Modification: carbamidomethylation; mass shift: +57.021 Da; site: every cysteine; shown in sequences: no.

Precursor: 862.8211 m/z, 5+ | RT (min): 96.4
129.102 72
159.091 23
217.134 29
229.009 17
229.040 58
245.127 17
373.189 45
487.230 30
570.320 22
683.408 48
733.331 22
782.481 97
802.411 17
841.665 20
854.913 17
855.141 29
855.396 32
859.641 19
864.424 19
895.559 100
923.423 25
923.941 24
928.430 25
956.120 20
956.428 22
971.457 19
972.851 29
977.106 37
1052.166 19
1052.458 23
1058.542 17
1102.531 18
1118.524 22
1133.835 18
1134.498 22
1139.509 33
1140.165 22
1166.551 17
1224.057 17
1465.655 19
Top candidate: KAGDVVLVIPFQNPEEQDEGWLM[+15.9949]GVKESDWNQHKELE - 60%
Assignments: 159.09 = imm(W), 373.19 = int PFQ, 487.23 = int PFQN, 570.32 = b6, 683.41 = b7, 782.48 = b8, 895.56 = b9, 923.42 = y15++, 971.46 = y16-NH3++, 977.11 = y24+++

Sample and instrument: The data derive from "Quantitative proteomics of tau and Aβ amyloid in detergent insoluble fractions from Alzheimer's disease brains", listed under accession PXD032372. The sample under study is from Homo sapiens. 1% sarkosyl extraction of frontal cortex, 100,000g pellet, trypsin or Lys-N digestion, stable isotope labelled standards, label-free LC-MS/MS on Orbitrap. Recorded for this sample: material: frontal cortex; clinical group: Alzheimer's disease. Digestion enzyme: Lys-N. Instrument: Orbitrap Eclipse; fragmentation: HCD.